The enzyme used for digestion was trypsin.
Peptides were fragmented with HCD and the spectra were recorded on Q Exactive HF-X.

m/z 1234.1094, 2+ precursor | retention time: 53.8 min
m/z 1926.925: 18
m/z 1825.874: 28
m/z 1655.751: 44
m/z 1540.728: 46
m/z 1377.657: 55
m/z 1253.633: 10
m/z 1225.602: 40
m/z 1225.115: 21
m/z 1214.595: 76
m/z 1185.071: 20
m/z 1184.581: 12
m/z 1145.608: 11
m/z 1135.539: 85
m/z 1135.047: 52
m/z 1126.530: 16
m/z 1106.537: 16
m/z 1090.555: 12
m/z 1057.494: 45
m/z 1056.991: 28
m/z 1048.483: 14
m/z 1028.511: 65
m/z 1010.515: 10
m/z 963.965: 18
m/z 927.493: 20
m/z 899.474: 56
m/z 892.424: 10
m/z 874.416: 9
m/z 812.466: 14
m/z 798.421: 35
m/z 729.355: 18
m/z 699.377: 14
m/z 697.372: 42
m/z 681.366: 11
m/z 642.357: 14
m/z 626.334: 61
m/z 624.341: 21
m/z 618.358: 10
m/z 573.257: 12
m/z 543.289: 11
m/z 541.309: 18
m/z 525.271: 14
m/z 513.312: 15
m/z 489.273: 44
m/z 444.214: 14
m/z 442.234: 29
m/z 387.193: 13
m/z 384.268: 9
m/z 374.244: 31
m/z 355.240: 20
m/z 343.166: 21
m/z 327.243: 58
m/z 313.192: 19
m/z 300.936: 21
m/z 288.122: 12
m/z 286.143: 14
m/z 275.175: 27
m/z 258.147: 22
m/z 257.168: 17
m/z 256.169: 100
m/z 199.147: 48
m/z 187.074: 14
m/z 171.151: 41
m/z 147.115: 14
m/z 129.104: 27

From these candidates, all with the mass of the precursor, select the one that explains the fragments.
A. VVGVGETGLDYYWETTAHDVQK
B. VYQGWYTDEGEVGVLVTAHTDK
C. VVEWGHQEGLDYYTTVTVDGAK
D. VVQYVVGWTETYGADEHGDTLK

A: VVGVGETGLDYYWETTAHDVQK.

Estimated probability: 0.99
What each peak is:
| m/z | ion |
|---|---|
| 147.115 | y1 +K |
| 275.175 | y2 +Q |
| 374.244 | y3 +V |
| 489.273 | y4 +D |
| 626.334 | y5 +H |
| 697.372 | y6 +A |
| 798.421 | y7 +T |
| 899.474 | y8 +T |
| 1028.511 | y9 +E |
| 1214.595 | y10 +W |
| 1377.657 | y11 +Y |
| 1540.728 | y12 +Y |
| 1655.751 | y13 +D |
| 1825.874 | y15 +GL |
| 1926.925 | y16 +T |
| 963.965 | y16 2+ |
| 1056.991 | y18 2+ +GE |
| 1106.537 | y19 2+ +V |
| 1135.047 | y20 2+ +G |
| 1184.581 | y21 2+ +V |
| 199.147 | b2 +VV |
| 256.169 | b3 +G |
| 355.240 | b4 +V |
| 541.309 | b6 +GE |
| 642.357 | b7 +T |
| 699.377 | b8 +G |
| 812.466 | b9 +L |
| 927.493 | b10 +D |
| 1090.555 | b11 +Y |
| 1253.633 | b12 +Y |
| 129.104 | y1-H2O |
| 258.147 | y2-NH3 |
| 1010.515 | y9-H2O |
| 1048.483 | y18-NH3 2+ |
| 1126.530 | y20-NH3 2+ |
| 624.341 | b7-H2O |
| 681.366 | b8-H2O |
| 171.151 | a2 |
| 327.243 | a4 |
| 513.312 | a6 |
| 1225.115 | prec-H2O 2+ |
| 1225.602 | prec-NH3 2+ |
| 187.074 | internal GE |
| 286.143 | internal VGE |
| 288.122 | internal GET |
| 313.192 | internal VGVG |
| 343.166 | internal DVQ |
| 387.193 | internal VGET |
| 1057.494 | y18 2+ iso1 |
| 1135.539 | y20 2+ iso1 |